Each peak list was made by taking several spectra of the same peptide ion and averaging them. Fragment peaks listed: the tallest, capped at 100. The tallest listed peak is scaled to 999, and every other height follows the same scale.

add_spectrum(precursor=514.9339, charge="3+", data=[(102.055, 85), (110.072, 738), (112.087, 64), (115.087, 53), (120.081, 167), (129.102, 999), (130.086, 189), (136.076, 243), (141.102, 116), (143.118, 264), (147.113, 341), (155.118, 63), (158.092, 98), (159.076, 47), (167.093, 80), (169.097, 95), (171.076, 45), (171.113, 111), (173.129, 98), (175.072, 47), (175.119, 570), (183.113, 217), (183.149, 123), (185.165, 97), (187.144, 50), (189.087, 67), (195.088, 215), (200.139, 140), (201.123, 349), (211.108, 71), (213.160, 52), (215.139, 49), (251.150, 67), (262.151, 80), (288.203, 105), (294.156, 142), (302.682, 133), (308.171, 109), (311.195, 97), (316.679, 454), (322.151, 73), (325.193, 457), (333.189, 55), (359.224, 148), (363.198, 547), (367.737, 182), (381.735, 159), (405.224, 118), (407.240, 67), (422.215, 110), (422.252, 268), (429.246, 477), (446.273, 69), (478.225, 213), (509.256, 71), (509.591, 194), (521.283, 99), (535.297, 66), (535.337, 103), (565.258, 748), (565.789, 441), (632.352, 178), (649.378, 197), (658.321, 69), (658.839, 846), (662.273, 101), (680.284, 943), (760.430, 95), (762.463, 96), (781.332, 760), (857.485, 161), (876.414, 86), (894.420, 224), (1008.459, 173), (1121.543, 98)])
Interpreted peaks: imm H (110.072), imm R-NH3 (112.087), y1-NH3+ (158.092), int. GH-CO (167.093), int. TS-H2O (171.076), y1+ (175.119), int. LT-CO (187.144), int. TS (189.087), int. GH (195.088), int. LT (215.139), int. HL (251.150), y2+ (262.151), int. VGH (294.156), int. GHL (308.171), b6-NH3++ (316.679), b6++ (325.193), y3+ (363.198), b7++ (381.735), b4-NH3+ (405.224), int. VGHL (407.240), int. GHLN (422.215), b4+ (422.252), y4+ (478.225), precursor-NH3+++ (509.256), b5+ (535.337), y5+ (565.258), b6-NH3+ (632.352), b6+ (649.378), y12++ (658.321), y6-H2O+ (662.273), y6+ (680.284), b7+ (762.463), y7+ (781.332), y8+ (894.420), y9+ (1008.459), y10+ (1121.543)
Candidate: KVGHLNLTDSDTSR
Confidence: secure
Next best: none close
Formula: C63H107N21O24
Calculated mass: 1541.7798 Da
From protein: N5-carboxyaminoimidazole ribonucleotide synthase (purK, P09029)
Location: 314-327
Order taken from the database: K1-V2, G3-H4

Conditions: Species: Escherichia coli. Fragmentation | HCD.